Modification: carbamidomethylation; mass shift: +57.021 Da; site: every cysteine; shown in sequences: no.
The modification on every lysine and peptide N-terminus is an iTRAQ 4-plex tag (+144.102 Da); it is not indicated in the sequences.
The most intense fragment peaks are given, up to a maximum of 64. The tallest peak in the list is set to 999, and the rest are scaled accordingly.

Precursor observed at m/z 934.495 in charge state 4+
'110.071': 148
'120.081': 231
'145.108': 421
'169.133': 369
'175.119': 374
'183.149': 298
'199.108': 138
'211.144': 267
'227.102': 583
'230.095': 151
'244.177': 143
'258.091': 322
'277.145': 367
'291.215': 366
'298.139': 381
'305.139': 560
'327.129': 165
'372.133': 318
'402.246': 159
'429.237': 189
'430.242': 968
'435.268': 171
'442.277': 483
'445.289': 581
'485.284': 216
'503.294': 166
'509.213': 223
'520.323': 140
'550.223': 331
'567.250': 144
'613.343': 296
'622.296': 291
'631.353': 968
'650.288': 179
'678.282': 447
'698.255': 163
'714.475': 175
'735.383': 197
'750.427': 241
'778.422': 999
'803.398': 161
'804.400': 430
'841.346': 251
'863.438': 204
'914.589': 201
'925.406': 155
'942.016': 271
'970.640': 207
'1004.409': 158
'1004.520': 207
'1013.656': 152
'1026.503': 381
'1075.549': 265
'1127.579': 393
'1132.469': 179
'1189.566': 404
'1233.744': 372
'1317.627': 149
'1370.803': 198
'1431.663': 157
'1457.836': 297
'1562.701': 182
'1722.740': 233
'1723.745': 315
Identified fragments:
mz,ion
778.422,b6
631.353,b5
442.277,y4
145.108,intact tag
1127.579,y19^2
298.139,int(PEA)
175.119,y1
1233.744,y10
372.133,int(PCN)
1457.836,y12
613.343,b5-H2O
942.016,y16^2
1075.549,b9
750.427,a6
120.081,immonium F
485.284,b4-H2O
1004.520,b8
914.589,y7
1370.803,y11
650.288,int(PNDVSH)
714.475,y5
503.294,b4
327.129,int(PND)
698.255,int(PCNPND)
402.246,b3
1013.656,y8
110.071,immonium H
244.177,b1
Call: VTGTQFPEAPLPVPCNPNDVSHGYVTVKPGIR [0.99]
PTMs: only the fixed ones
Monoisotopic mass: 3733.9494 Da
Share of listed intensity explained: 45%
Taxon: Mus musculus
Measured neutral mass: 3733.951 Da
Order not shown by the fragments: T2-G3, P7-E8, P10-V13, P14-N16, P17-V20, G23-Y24, T26-V27, P29-I31

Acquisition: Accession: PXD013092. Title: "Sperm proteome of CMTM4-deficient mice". The sample was taken from Mus musculus. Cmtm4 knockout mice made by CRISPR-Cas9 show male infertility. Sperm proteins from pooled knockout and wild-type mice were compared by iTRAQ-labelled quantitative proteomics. The sample: material: sperm; itraq mix: Cmtm4 knockout and wild type. Digest: trypsin. The instrument in this experiment was Q Exactive.